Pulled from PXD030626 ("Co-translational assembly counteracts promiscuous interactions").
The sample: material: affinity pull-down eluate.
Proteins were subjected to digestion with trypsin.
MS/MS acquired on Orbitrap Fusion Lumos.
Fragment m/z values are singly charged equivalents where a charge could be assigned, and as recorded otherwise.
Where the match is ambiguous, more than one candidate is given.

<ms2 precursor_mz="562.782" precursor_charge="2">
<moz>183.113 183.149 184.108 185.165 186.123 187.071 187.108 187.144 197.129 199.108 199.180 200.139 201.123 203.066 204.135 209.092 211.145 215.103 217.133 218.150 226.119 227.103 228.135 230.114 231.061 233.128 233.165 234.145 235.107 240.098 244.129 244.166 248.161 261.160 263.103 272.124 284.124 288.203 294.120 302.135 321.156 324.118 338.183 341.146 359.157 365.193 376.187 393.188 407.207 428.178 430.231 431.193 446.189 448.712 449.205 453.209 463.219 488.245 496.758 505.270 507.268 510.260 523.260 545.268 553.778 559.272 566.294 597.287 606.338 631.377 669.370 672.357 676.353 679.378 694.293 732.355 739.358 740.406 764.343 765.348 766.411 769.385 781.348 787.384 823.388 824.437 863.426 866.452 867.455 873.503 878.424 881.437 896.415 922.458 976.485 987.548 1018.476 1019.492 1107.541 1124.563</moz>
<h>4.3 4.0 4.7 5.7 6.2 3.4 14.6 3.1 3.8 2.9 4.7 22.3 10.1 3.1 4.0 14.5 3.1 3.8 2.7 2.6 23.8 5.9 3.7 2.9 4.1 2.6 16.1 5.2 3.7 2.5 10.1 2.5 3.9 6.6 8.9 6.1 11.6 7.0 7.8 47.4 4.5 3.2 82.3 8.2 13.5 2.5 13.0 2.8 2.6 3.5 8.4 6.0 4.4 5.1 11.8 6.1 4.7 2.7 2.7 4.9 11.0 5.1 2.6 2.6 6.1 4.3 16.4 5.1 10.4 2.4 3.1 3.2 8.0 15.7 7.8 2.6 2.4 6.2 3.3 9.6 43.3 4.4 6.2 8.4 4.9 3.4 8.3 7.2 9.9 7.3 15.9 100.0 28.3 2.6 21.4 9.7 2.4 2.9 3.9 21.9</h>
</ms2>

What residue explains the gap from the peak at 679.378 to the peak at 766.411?
The spacing of 87.033 matches serine (S), whose residue mass is 87.032.

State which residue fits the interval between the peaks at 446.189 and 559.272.
They sit 113.083 apart, and that matches leucine or isoleucine (L/I) (residue mass 113.084).

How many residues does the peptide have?
Length: 9 residues.

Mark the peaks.
338.183 (y2); 453.209 (y3); 566.294 (y4); 679.378 (y5); 766.411 (y6); 881.437 (y7); 505.270 (y8++); 244.129 (b2); 359.157 (b3); 446.189 (b4); 559.272 (b5); 672.357 (b6); 787.384 (b7); 321.156 (y2-NH3); 863.426 (y7-H2O); 496.758 (y8-NH3++); 226.119 (b2-H2O); 227.103 (b2-NH3); 341.146 (b3-H2O); 428.178 (b4-H2O); 553.778 (precursor-H2O++); 1124.563 (precursor); 183.113 (internal SL-H2O); 201.123 (internal SL); 203.066 (internal DS)

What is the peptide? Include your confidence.
DKDSLLDYR
Probability: 99%
Other contenders: none

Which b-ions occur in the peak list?
b2, b3, b4, b5, b6 and b7.